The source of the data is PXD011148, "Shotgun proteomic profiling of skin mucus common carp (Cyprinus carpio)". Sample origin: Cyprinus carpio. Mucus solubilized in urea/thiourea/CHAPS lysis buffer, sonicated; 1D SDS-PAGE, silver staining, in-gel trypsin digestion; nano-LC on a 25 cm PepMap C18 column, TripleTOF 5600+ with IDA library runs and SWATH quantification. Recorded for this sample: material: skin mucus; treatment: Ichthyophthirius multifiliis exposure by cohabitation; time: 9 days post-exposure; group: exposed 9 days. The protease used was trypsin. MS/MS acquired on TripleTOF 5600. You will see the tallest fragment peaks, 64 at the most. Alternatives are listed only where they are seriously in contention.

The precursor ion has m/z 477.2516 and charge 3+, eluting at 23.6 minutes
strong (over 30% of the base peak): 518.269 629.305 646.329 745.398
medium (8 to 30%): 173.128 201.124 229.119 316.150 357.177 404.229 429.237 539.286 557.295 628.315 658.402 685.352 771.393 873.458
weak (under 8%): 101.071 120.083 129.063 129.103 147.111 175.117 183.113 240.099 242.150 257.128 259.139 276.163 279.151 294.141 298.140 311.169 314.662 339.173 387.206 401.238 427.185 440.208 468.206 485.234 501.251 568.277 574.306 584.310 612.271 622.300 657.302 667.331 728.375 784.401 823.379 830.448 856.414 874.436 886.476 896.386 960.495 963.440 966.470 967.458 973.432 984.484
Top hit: TVDLQQVQNQTR
Confidence: 0.99
Modified residues: none | Monoisotopic mass: 1428.7321 Da | Precursor mass error: +0.6 ppm | Precursor neutral mass: 1428.733 Da | Residues whose order the peaks leave open: T1-V2
Fragment ions: 175.117: y1+, 276.163: y2+, 404.229: y3+, 518.269: y4+, 646.329: y5+, 745.398: y6+, 873.458: y7+, 201.124: b2+, 316.150: b3+, 429.237: b4+, 557.295: b5+, 685.352: b6+, 259.139: y2-NH3+, 387.206: y3-NH3+, 628.315: y5-H2O+, 629.305: y5-NH3+, 314.662: y5-H2O++, 728.375: y6-NH3+, 984.484: y8-NH3+, 183.113: b2-H2O+, 298.140: b3-H2O+, 539.286: b5-H2O+, 173.128: a2+, 401.238: a4+, 229.119: int(DL), 242.150: int(LQ), 357.177: int(DLQ), 485.234: int(DLQQ), 101.071: Q immonium